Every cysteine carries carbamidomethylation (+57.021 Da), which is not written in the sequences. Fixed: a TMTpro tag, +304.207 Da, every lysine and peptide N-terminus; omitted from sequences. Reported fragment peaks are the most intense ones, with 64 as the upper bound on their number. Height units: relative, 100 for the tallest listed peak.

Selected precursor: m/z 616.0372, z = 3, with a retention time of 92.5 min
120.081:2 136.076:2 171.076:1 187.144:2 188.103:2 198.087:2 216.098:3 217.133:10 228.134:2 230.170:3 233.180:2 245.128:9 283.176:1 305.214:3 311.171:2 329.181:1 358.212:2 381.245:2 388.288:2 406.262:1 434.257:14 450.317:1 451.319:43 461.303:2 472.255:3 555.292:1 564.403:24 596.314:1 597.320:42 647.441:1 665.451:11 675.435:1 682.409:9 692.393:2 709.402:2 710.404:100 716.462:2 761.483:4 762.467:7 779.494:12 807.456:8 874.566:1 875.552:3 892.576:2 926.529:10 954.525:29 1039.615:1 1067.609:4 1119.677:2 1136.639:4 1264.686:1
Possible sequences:
1. EYLPFLNTLK, 99%
Mods: only the fixed ones | Precursor error: +0.0 ppm | Bonds covered: 9 of 9 | Measured neutral mass: 1845.090 Da | Order not fixed by the main ion series: none
Identified fragments: 451.319 y1, 564.403 y2, 665.451 y3, 779.494 y4, 892.576 y5, 434.257 b1, 597.320 b2, 710.404 b3, 807.456 b4, 954.525 b5, 1067.609 b6, 647.441 y3-H2O, 761.483 y4-H2O, 762.467 y4-NH3, 381.245 y4-H2O++, 874.566 y5-H2O, 875.552 y5-NH3, 1119.677 y7-NH3, 692.393 b3-H2O, 1264.686 b8-H2O, 406.262 a1, 682.409 a3, 926.529 a5, 1039.615 a6, 188.103 int NT-CO, 198.087 int NT-H2O, 216.098 int NT, 217.133 int PF-CO, 228.134 int LN, 245.128 int PF, 311.171 int LNT-H2O, 329.181 int LNT, 358.212 int LPF, 472.255 int PFLN, 120.081 immonium F, 136.076 immonium Y, 305.214 cleaved tag

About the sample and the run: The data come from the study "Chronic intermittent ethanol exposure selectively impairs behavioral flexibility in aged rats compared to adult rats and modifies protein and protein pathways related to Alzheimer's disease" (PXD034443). Sample origin: Rattus norvegicus. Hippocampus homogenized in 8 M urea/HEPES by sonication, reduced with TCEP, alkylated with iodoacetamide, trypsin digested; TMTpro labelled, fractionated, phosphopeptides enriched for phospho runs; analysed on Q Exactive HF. Digestion of the proteins employed trypsin. Instrument of acquisition: Q Exactive HF.